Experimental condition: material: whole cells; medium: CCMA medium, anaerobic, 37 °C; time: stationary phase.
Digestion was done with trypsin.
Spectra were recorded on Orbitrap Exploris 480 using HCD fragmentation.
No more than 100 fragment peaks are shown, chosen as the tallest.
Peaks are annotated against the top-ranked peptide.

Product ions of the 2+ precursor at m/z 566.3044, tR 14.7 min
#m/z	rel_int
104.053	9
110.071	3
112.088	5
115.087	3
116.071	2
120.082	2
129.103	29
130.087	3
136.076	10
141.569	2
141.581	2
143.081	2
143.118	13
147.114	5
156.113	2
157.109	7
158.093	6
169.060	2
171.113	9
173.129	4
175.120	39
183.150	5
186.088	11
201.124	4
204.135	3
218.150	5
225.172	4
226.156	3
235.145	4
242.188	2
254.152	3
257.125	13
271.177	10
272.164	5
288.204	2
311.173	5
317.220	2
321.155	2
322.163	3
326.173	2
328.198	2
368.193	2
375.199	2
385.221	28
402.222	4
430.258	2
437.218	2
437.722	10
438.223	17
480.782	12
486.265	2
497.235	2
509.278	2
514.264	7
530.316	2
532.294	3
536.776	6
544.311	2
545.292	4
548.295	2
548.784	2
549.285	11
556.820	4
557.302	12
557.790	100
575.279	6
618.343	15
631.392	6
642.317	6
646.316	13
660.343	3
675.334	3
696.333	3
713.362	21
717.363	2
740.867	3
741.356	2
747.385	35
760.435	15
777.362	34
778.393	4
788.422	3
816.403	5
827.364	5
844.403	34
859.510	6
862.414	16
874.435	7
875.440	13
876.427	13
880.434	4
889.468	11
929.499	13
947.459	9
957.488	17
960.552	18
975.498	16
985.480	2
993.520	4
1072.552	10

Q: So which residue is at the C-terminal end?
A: R, arginine.

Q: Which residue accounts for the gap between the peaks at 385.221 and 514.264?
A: Here the gap is 129.043, a match for glutamate (E) with its residue mass of 129.043.

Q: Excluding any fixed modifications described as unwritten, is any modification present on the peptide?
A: The answer is no.

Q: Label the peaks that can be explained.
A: 557.790 [precursor-NH3^2], 175.120 [y1], 747.385 [y7], 844.403 [b8], 385.221 [b3], 713.362 [b7], 957.488 [b9], 975.498 [y9], 862.414 [y8], 618.343 [y6], 557.302 [precursor-H2O^2], 271.177 [y2-NH3], 104.053 [immonium M], 157.109 [y1-H2O], 514.264 [b4], 158.093 [y1-NH3], 816.403 [a8], 112.088 [immonium R-NH3], 402.222 [y3-NH3], 696.333 [b7-NH3], 115.087 [internal AA-CO], 368.193 [b3-NH3], 497.235 [b4-NH3], 143.081 [internal AA], 288.204 [y2]

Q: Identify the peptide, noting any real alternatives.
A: RIDEGAAMIR, probability 0.99
Probable second peptide in the scan: ANAVMAAEAER, charge 2, m/z 566.78; its peaks: 186.088 [b2], 257.125 [b3], 375.199 [y3], 575.279 [y5], 646.316 [y6], 777.362 [y7], 876.427 [y8]